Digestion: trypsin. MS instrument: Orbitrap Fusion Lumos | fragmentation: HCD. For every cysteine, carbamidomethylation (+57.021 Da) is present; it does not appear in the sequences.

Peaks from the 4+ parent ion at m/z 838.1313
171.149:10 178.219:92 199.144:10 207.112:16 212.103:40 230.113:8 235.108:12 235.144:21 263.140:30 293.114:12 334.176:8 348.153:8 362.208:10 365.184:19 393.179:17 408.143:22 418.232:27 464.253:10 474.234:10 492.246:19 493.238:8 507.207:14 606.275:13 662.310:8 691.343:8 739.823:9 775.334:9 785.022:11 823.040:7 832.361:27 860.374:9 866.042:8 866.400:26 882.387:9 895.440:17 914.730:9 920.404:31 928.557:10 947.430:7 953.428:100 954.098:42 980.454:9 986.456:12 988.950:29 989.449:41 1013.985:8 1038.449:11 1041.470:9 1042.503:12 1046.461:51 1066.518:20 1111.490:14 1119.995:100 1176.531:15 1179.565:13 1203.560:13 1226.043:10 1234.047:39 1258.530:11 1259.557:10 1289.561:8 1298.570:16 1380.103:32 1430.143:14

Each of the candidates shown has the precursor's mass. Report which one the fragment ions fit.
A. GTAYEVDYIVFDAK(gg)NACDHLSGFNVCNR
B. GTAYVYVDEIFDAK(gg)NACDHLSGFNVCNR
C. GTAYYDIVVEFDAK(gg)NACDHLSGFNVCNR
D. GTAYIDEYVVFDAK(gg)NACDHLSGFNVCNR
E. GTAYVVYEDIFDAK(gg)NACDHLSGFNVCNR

Choice E (GTAYVVYEDIFDAK(gg)NACDHLSGFNVCNR).

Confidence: almost certain, 99%
Peak assignments:
  171.149 internal VV-CO
  199.144 internal VV
  207.112 internal AY-CO
  212.103 b_3-H2O
  230.113 b_3
  235.108 internal AY
  235.144 internal YV-CO
  263.140 internal YV
  293.114 internal YE
  334.176 internal AYV
  362.208 internal YVV
  365.184 a_4
  393.179 b_4
  408.143 internal YED
  464.253 a_5
  474.234 b_5-H2O
  492.246 b_5
  507.207 internal VYED
  662.310 y_5
  739.823 y_12++
  775.334 y_13++
  823.040 y_20+++
  832.361 y_14++
  866.042 y_21+++
  866.400 y_7
  920.404 y_22+++
  953.428 y_8
  980.454 b_9-H2O
  986.456 y_24+++
  988.950 y_16++
  989.449 y_16++ M+1
  1046.461 y_17++
  1066.518 y_9
  1111.490 y_18-NH3++
  1119.995 y_18++
  1176.531 y_19++
  1203.560 y_10
  1234.047 y_20++
  1289.561 y_21-H2O++
  1298.570 y_21++
  1380.103 y_22++